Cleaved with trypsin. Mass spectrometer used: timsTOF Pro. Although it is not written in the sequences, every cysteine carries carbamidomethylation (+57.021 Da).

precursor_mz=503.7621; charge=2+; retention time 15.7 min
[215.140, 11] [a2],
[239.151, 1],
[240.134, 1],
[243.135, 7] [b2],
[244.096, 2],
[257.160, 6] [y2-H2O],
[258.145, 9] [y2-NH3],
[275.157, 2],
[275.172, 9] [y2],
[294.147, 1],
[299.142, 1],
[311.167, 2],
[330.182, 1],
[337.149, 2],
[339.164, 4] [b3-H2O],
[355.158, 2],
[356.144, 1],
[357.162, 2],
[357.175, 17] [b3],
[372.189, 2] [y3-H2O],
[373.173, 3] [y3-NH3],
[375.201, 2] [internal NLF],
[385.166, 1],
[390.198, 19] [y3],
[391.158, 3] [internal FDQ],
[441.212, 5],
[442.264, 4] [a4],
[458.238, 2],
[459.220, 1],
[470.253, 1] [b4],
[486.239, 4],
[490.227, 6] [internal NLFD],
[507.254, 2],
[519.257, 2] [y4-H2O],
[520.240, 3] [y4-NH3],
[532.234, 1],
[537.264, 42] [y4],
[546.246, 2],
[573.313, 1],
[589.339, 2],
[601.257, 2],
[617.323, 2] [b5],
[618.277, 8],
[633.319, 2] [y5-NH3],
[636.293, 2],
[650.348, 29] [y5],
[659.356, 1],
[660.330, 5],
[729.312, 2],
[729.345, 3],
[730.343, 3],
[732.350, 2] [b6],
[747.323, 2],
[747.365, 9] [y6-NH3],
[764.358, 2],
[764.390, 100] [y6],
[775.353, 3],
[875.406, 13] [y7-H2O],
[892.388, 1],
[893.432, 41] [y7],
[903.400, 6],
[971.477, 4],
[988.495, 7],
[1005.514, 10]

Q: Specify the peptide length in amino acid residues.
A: It has 8 residues.

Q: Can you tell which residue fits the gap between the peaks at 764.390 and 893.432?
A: Here the gap is 129.042, a match for glutamate (E) with its residue mass of 129.043.

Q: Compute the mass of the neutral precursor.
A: Computed: 1005.510 Da. Method: (m/z − 1.00728) × 2.

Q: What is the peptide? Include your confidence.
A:
1) LENLFDQK [almost certain]

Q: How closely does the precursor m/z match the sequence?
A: Calculated m/z: 503.7638; error: -3.4 ppm.

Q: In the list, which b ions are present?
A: b2, b3, b4, b5 and b6.

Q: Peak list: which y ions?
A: y2, y3, y4, y5, y6 and y7.

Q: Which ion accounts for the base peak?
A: At m/z 764.390 the ion is y6, which denotes the last 6 residues (NLFDQK), charge 1+.